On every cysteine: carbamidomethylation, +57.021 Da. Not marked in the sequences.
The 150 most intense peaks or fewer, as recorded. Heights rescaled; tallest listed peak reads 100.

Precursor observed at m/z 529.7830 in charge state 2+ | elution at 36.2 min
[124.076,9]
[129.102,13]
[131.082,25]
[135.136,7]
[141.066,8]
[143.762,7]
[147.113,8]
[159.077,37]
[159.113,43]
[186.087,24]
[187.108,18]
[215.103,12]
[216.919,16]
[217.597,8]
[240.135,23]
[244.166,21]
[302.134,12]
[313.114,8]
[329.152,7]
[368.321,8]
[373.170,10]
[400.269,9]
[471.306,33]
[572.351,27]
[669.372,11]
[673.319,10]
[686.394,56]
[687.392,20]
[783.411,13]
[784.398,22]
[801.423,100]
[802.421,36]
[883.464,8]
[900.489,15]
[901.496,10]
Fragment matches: 147.113 [y1] | 244.166 [y2] | 400.269 [y3] | 471.306 [y4] | 572.351 [y5] | 686.394 [y6] | 801.423 [y7] | 900.489 [y8] | 159.077 [b2] | 373.170 [b4] | 129.102 [y1-H2O] | 669.372 [y6-NH3] | 783.411 [y7-H2O] | 784.398 [y7-NH3] | 883.464 [y8-NH3] | 141.066 [b2-H2O] | 240.135 [b3-H2O] | 131.082 [a2] | 159.113 [internal SV-CO] | 187.108 [internal SV] | 215.103 [internal VD] | 302.134 [internal SVD] | 687.392 [y6 M+1] | 802.421 [y7 M+1] | 901.496 [y8 M+1]
Ranked matches:
- ASVDNTARPK - confident
Molecular formula: C43H75N15O16
Precursor error: -0.2 ppm
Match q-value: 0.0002
Protein match: Pyruvate carboxylase (KXV57_001557, A0A8H4IDC9)
Protein positions: 1107-1116
Species: Aspergillus fumigatus
Order not shown by the fragments: A1-S2

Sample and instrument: The sample was prepared from Aspergillus fumigatus CEA10. Proteins were digested with trypsin. Instrument used: Q Exactive HF.